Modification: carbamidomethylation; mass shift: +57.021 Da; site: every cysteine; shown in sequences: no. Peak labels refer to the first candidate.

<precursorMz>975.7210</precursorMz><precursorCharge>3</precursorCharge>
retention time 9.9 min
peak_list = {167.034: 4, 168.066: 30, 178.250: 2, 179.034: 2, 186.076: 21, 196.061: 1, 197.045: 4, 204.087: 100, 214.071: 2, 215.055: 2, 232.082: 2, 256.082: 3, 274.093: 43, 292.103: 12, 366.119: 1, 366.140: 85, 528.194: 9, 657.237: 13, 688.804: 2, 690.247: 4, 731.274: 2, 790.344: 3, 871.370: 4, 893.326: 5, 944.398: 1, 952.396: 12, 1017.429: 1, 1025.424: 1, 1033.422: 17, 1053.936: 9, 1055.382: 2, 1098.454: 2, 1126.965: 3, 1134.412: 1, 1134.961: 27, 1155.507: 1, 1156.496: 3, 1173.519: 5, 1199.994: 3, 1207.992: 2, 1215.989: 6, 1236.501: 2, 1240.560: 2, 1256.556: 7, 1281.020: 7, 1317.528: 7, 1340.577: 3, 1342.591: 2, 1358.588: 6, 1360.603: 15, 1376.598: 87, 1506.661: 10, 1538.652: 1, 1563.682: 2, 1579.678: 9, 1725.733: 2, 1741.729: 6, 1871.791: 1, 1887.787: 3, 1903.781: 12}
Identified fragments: none
Plausible peptides: no confident match

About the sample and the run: Biological source: Homo sapiens. Proteolytic enzyme: trypsin. Data were collected with HCD fragmentation on Orbitrap Fusion Lumos.